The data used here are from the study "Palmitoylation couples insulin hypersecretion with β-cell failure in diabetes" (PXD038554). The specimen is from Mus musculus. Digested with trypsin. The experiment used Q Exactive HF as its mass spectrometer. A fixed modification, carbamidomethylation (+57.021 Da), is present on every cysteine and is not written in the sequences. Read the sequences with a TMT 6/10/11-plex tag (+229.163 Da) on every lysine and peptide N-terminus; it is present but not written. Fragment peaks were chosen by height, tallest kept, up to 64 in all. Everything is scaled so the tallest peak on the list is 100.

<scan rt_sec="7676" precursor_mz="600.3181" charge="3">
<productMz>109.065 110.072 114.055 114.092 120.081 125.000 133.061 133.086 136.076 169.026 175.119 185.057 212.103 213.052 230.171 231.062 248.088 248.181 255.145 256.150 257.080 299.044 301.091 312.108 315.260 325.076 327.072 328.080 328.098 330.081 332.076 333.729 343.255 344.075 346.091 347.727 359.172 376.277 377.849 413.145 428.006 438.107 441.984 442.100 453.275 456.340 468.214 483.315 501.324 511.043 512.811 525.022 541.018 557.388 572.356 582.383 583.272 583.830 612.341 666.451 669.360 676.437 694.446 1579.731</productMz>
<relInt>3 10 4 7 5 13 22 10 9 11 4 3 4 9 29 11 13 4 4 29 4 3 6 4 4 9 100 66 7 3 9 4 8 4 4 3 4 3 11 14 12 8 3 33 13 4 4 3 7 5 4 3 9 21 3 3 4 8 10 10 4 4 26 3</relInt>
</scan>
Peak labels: 110.072: immonium H | 120.081: immonium F | 133.061: y1 | 230.171: intact tag | 231.062: y2-NH3 | 248.088: y2 | 315.260: a1 | 343.255: b1 | 347.727: b4^2 | 359.172: internal PNF | 453.275: b6^2 | 456.340: b2 | 557.388: b3 | 583.830: b8^2 | 612.341: b9^2 | 666.451: a4 | 669.360: b10^2 | 676.437: b4-H2O | 694.446: b4
ID: IITHPNFNGNTLDN (0.99)
Chemical formula: C76[13C]4H124N21[15N]O25
Monoisotopic mass: 1797.9213 Da
Mass error: +6.2 ppm
Bonds covered: 10 of 13
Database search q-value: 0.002
Termini: one end was not made by the enzyme